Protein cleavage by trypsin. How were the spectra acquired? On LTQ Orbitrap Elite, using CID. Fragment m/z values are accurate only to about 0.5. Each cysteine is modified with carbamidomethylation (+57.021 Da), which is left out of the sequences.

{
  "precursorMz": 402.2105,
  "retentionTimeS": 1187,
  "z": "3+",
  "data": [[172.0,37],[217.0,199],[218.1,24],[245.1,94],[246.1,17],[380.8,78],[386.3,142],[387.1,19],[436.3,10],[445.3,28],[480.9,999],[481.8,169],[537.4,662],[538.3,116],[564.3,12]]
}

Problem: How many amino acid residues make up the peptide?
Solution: Length: 10 residues.

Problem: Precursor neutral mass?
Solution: 1203.610 Da, from (m/z − 1.00728) × 3.

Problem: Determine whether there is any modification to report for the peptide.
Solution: No modifications to list.

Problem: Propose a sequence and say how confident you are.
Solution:
1. MLAEPVKTCR	confident

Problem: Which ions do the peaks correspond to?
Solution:
a(2) 217.0
b(2) 245.1
y(6)++ 380.8
y(8)++ 480.9
y(9)++ 537.4
y(4) 564.3

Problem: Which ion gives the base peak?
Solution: You are looking at y(8)++ at m/z 480.9, which corresponds to the last 8 residues (AEPVKTCR), charge 2+.